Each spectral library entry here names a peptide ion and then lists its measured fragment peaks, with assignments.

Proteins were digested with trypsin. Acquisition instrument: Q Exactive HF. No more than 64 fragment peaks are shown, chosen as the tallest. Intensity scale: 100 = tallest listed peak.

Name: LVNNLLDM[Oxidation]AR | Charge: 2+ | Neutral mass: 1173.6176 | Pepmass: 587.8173
101.07	45
102.05	25
110.07	48
120.08	69
129.07	14
129.10	100
130.09	32
133.06	13
136.08	52
143.12	28
147.11	54
157.13	18
159.09	9
169.10	10
169.13	9
171.11	15
171.15	8
173.13	10
175.12	54 <y1>
183.11	9
183.15	9
185.13	13
185.16	57 <a2>
186.09	13
186.12	8
187.11	9
187.14	81
197.13	17
201.12	17
209.63	11
209.65	11
213.16	20 <b2>
215.14	30
223.11	12
228.13	9
229.09	9
229.12	10
230.08	9
231.11	39
233.16	10
242.15	9
243.13	10
260.20	17
272.17	13
313.19	16
342.17	10
444.21	9 <y4-CH4SO>
470.33	12
496.27	10
508.22	19 <y4>
557.31	18 <y5-CH4SO>
560.79	21
609.31	15
621.29	27 <y5>
644.83	16
661.38	13
709.43	44
734.38	11 <y6>
813.41	10
817.47	10
831.41	9 <y7-NH3>
848.43	8 <y7>
898.47	31 <y8-CH4SO>
962.47	22 <y8>
END
Match probability: 99%

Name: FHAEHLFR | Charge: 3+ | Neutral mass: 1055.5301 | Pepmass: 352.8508
101.07	13
102.05	15 <imm E>
104.05	27
110.07	85 <imm H>
112.09	9 <imm R-NH3>
115.09	6
120.08	100 <imm F>
129.10	44
130.09	12
136.08	59
143.12	21
147.11	19
157.13	6
158.09	11 <y1-NH3>
166.06	8
173.13	19
175.12	48 <y1>
181.11	8
187.14	46
189.07	6
199.18	9
199.92	6
209.10	15
210.89	9
212.12	6
215.14	9
221.13	8
224.11	10
226.15	8
244.17	50
249.16	29
260.20	8
262.15	22
268.11	8
279.16	25
285.13	15 <b2>
286.67	20 <y4^2+>
297.14	6
297.64	9
303.83	23 <y7^3+>
315.20	10
320.13	8 <int HAE-H2O>
322.19	28 <y2>
338.15	10 <int HAE>
342.18	5 <y5-H2O^2+>
373.18	8
386.15	6
386.71	9 <y6^2+>
389.16	6
391.19	6
395.16	12
402.25	10
404.17	10
428.29	15
435.27	32 <y3>
455.23	9 <y7^2+>
460.25	19
515.33	10
557.31	10
572.35	62
589.37	7
590.38	16
701.38	8 <y5>
772.41	11 <y6>
END
Match probability: 99%